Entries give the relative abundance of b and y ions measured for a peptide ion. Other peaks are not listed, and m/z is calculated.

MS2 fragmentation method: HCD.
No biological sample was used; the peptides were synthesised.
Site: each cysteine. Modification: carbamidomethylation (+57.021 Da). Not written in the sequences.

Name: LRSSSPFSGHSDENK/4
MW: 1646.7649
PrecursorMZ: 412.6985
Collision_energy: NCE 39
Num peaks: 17
147.113 33 y1
261.156 32 y2
270.192 28 b2
357.224 17 b3
365.162 19 y6^2
390.198 15 y3
393.672 9 y7^2
437.188 18 y8^2
444.257 41 b4
505.225 10 y4
510.723 7 y9^2
531.289 100 b5
592.257 37 y5
729.316 9 y6
786.338 12 y7
873.370 17 y8
1020.438 4 y9

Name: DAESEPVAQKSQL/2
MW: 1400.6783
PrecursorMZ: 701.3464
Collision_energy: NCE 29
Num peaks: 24
132.102 3 y1
187.071 53 b2
260.160 5 y2
316.114 61 b3
347.193 4 y3
403.146 23 b4
435.756 27 y8^2
475.287 32 y4
500.277 1 y9^2
532.189 17 b5
603.346 15 y5
608.314 1 y11^2
629.241 2 b6
674.383 28 y6
728.310 4 b7
773.452 5 y7
799.347 3 b8
870.504 100 y8
927.405 3 b9
999.547 5 y9
1055.500 1 b10
1086.579 9 y10
1142.532 3 b11
1215.622 1 y11

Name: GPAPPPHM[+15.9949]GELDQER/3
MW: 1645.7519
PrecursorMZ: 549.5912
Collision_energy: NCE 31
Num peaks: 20
155.081 23 b2
175.119 8 y1
226.119 6 b3
323.171 14 b4
327.672 9 b7^2
401.189 3 b8^2
420.224 5 b5
432.220 11 y3
494.221 3 b10^2
497.219 4 y8^2
547.247 8 y4
550.763 24 b11^2
565.748 8 y9^2
614.275 5 y10^2
660.331 7 y5
662.801 100 y11^2
746.846 11 y13^2
846.395 11 y7
993.431 8 y8
1227.542 2 y10

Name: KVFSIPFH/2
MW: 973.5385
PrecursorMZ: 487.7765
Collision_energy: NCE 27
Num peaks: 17
156.077 64 y1
228.171 18 b2
257.145 1 y4^2
303.145 7 y2
336.708 1 b6^2
374.195 2 y6^2
375.239 6 b3
400.198 100 y3
423.729 1 y7^2
462.271 2 b4
513.282 8 y4
575.355 14 b5
600.314 15 y5
672.408 2 b6
747.382 70 y6
819.476 15 b7
846.451 25 y7

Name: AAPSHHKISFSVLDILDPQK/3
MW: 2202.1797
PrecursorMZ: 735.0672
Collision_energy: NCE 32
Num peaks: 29
143.081 7 b2
147.113 19 y1
240.134 6 b3
244.129 6 y4^2
275.171 5 y2
357.213 4 y6^2
372.224 100 y3
471.269 4 y8^2
487.251 11 y4
582.301 8 b11^2
600.335 17 y5
631.836 7 b12^2
688.378 4 b13^2
713.419 16 y6
729.379 12 b7
745.891 19 b14^2
801.959 4 y14^2
802.433 9 b15^2
828.446 46 y7
842.463 7 b8
858.975 8 b16^2
870.488 8 y15^2
916.489 11 b17^2
929.495 5 b9
941.530 35 y8
1031.060 6 y18^2
1040.599 5 y9
1127.631 11 y10
1274.699 5 y11

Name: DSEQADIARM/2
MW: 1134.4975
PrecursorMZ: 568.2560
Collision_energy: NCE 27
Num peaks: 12
150.058 15 y1
203.066 12 b2
306.159 15 y2
332.109 8 b3
377.197 36 y3
460.167 8 b4
490.281 27 y4
531.205 9 b5
605.308 65 y5
676.345 100 y6
804.403 57 y7
933.446 17 y8

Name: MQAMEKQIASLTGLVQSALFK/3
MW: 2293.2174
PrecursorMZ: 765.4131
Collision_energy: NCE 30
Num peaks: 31
147.113 13 y1
260.106 54 b2
294.181 26 y2
331.143 29 b3
407.265 17 y3
424.194 2 b7^2
462.184 3 b4
478.302 13 y4
480.736 4 b8^2
516.254 7 b9^2
532.311 2 y10^2
559.770 12 b10^2
565.334 30 y5
591.227 12 b5
666.836 8 b12^2
693.393 57 y6
719.321 7 b6
792.461 75 y7
847.380 20 b7
852.506 3 y16^2
905.545 23 y8
960.464 16 b8
962.567 100 y9
1018.066 8 y19^2
1031.501 13 b9
1063.615 72 y10
1118.533 17 b10
1176.699 11 y11
1231.617 3 b11
1263.731 22 y12
1334.768 12 y13

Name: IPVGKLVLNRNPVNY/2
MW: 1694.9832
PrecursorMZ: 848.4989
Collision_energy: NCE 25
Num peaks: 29
211.144 15 b2
296.124 10 y2
310.213 7 b3
367.234 5 b4
492.245 25 y4
495.329 25 b5
602.880 12 b11^2
606.288 6 y5
608.413 23 b6
651.406 11 b12^2
665.385 5 y11^2
693.896 20 y12^2
700.940 100 b13^2
707.481 25 b7
743.430 7 y13^2
757.962 86 b14^2
762.389 10 y6
791.957 77 y14^2
876.432 22 y7
934.608 4 b9
989.516 27 y8
1088.585 30 y9
1090.709 9 b10
1201.669 33 y10
1204.752 23 b11
1329.764 5 y11
1386.785 11 y12
1400.874 4 b13
1485.854 8 y13

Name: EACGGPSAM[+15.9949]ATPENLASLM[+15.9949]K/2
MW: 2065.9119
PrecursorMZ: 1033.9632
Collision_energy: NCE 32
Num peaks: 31
147.113 6 y1
201.087 3 b2
294.148 31 y2
361.118 9 b3
407.232 17 y3
418.139 2 b4
475.161 8 b5
494.264 46 y4
565.301 31 y5
572.213 2 b6
659.245 7 b7
678.385 11 y6
730.282 11 b8
792.428 12 y7
796.887 20 y15^2
825.397 5 y16^2
853.908 2 y17^2
877.318 5 b9
921.471 3 y8
933.923 2 y18^2
948.355 4 b10
1018.524 100 y9
1049.403 6 b11
1119.571 29 y10
1190.609 24 y11
1337.644 18 y12
1408.681 7 y13
1495.713 4 y14
1592.766 5 y15
1649.787 1 y16
1706.809 3 y17

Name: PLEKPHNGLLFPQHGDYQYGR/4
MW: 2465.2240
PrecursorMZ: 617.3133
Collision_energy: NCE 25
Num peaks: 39
175.119 7 y1
211.144 53 b2
232.140 5 y2
340.187 14 b3
351.700 30 b6^2
395.204 3 y3
408.722 33 b7^2
437.233 19 b8^2
468.282 7 b4
493.775 56 b9^2
498.220 56 y8^2
523.262 12 y4
536.960 36 b14^3
550.317 46 b10^2
555.967 14 b15^3
562.249 5 y9^2
588.953 7 y15^3
594.309 28 b16^3
610.776 93 y10^2
623.851 68 b11^2
634.640 7 y16^3
666.990 23 y17^3
684.310 49 y11^2
686.326 30 y5
691.350 9 b18^3
702.393 12 b6
709.689 20 y18^3
736.406 45 b13^2
740.852 47 y12^2
752.703 100 y19^3
790.398 91 y20^3
797.394 13 y13^2
801.353 19 y6
825.905 30 y14^2
858.374 63 y7
882.926 23 y15^2
995.433 22 y8
999.982 12 y17^2
1220.544 7 y10

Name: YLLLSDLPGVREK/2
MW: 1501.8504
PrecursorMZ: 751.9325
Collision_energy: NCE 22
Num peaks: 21
147.113 3 y1
277.155 37 b2
390.239 54 b3
432.257 16 y3
503.323 20 b4
557.317 22 y10^2
588.346 3 y5
590.355 4 b5
613.859 65 y11^2
614.358 26 b11^2
670.401 8 y12^2
685.399 100 y6
705.382 62 b6
798.483 75 y7
818.466 31 b7
913.510 21 y8
1000.542 60 y9
1071.609 4 b10
1113.626 28 y10
1226.710 14 y11
1227.710 11 b11

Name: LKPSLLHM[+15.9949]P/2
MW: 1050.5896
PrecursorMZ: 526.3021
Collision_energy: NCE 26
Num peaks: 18
116.071 1 y1
242.186 38 b2
263.106 2 y2
357.186 1 y6^2
395.253 1 b7^2
400.165 4 y3
405.713 33 y7^2
468.770 7 b8^2
469.760 6 y8^2
513.249 2 y4
539.355 1 b5
626.333 2 y5
652.439 1 b6
713.365 4 y6
789.498 2 b7
810.418 100 y7
936.534 1 b8
938.513 1 y8

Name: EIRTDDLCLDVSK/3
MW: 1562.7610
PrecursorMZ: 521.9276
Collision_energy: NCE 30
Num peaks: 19
147.113 10 y1
234.145 30 y2
281.166 4 y5^2
333.213 22 y3
361.181 20 y6^2
365.672 2 b6^2
417.723 4 y7^2
448.240 49 y4
502.229 1 b8^2
561.324 85 y5
583.274 10 y10^2
615.310 5 b5
661.324 11 y11^2
717.867 5 y12^2
721.355 96 y6
730.337 100 b6
834.439 4 y7
843.421 41 b7
1003.451 6 b8